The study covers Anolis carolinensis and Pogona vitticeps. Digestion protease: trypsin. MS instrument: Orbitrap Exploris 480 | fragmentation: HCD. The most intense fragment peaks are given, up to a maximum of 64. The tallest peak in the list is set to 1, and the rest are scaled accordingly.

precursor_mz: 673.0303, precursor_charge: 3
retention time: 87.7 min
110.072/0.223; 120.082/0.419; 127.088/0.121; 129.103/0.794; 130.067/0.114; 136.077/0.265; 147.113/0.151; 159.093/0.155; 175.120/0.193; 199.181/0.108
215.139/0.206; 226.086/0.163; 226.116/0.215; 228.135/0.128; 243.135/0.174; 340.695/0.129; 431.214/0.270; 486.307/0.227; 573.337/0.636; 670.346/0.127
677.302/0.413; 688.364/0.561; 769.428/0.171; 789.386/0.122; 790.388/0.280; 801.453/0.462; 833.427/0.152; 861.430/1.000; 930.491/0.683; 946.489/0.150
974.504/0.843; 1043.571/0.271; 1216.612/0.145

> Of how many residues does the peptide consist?
Number of residues: 17.

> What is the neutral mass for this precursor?
Taking the proton mass 1.00728 off the m/z and then multiplying by 3 gives 2016.069 Da.

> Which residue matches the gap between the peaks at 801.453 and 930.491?
With a residue mass of 129.043, glutamate (E) matches the gap of 129.038.

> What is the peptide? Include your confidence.
RYQNDIALLELDSPLTR
P(correct): 99%

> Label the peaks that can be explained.
b7+ = 861.430, b8+ = 974.504, y8+ = 930.491, y5+ = 573.337, y6+ = 688.364, y7+ = 801.453, b5+ = 677.302, b6+ = 790.388, y9+ = 1043.571, b7++ = 431.214, Imm-Y = 136.077, y4+ = 486.307, internal LT = 215.139, y1+ = 175.120, internal LE = 243.135, a7+ = 833.427, b10+ = 1216.612, y6-H2O+ = 670.346

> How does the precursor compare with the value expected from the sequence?
m/z (calc) = 673.0286; error = +2.5 ppm.

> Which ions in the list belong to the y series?
y1, y4, y5, y6, y7, y8 and y9.

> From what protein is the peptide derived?
Coagulation factor IX-like (LOC110084966, A0A6J0UIC3, Pogona vitticeps), residues 253 to 269.